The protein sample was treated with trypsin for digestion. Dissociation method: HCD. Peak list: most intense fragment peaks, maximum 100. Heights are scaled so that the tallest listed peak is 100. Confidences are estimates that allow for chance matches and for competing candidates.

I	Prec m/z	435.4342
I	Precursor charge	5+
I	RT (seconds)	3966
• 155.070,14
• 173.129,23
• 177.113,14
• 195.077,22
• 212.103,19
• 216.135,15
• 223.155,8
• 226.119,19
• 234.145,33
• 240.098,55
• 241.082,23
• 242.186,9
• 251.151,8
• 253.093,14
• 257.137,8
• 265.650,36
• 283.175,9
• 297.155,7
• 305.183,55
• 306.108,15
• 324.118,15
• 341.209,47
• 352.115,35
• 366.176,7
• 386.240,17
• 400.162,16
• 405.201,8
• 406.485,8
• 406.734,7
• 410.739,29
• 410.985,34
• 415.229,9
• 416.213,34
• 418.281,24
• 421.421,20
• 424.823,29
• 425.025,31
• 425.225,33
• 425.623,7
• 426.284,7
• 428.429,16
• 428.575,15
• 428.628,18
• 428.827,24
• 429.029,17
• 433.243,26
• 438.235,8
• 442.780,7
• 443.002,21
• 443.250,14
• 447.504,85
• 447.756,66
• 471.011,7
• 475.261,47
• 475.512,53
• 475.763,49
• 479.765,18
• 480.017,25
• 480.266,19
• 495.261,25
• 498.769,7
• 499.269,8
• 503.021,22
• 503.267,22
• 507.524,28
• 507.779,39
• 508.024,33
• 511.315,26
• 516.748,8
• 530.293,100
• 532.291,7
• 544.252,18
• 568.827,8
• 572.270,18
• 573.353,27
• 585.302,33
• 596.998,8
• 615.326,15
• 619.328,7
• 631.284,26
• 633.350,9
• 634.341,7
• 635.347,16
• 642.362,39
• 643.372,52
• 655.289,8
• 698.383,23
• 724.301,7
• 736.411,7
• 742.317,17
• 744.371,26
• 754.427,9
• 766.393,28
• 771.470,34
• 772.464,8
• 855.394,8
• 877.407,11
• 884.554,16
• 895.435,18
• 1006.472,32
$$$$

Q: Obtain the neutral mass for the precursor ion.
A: M = (m/z − 1.00728) × 5 = 2172.135 Da.

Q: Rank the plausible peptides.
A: EQEFRSIFDHIKLPQASK (confidence 99%)

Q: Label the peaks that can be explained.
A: y2-18 = 216.14; y2 = 234.15; b2-18 = 240.10; b2-17 = 241.08; y5-17^2+ = 257.14; y5^2+ = 265.65; internal PQA = 297.16; y3 = 305.18; y9^3+ = 341.21; internal DHI = 366.18; y7^2+ = 386.24; internal FDH = 400.16; y4-18 = 415.23; y4-17 = 416.21; y11^3+ = 428.58; y4 = 433.24; y8^2+ = 442.78; y9^2+ = 511.32; y5 = 530.29; y10^2+ = 568.83; y11-18^2+ = 633.35; y11^2+ = 642.36; y6 = 643.37; y7 = 771.47; y8 = 884.55